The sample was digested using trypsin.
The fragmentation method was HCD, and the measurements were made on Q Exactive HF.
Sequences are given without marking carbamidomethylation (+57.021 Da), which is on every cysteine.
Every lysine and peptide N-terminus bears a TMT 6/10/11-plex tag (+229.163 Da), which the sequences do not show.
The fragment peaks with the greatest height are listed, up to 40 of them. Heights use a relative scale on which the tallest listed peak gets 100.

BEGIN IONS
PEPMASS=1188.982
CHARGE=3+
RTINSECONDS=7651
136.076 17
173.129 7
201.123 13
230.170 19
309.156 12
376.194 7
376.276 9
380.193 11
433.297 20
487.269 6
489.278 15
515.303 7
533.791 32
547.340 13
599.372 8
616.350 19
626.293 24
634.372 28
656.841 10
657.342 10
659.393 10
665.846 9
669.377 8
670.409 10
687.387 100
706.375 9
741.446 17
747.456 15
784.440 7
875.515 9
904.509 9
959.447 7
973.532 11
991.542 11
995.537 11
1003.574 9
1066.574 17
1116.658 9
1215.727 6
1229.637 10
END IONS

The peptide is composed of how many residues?
29 residues.

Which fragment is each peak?
376.276: y1 +K; 433.297: y2 +G; 547.340: y3 +N; 634.372: y4 +S; 747.456: y5 +L; 875.515: y6 +Q; 1003.574: y7 +Q; 1116.658: y8 +I; 1215.727: y9 +V; 515.303: b3 +VGE; 616.350: b4 +T; 687.387: b5 +A; 784.440: b6 +P; 995.537: b8 +PN; 1066.574: b9 +A; 1229.637: b10 +Y; 669.377: b5-H2O; 659.393: a5; 173.129: TV-CO internal; 201.123: TV internal; 309.156: PPN internal; 380.193: APPN internal; 136.076: imm Y; 230.170: cleaved tag

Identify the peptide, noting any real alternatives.
VGETAPPNAYTVTDLVEYSIVIQQLSNGK (almost certain, 99%)

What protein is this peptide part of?
Dolichyl-diphosphooligosaccharide--protein glycosyltransferase 48 kDa subunit (DDOST, P39656), residues 316 to 344.

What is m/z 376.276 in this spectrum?
For m/z 376.276, the assignment is y1: the last residue (K), charge 1+.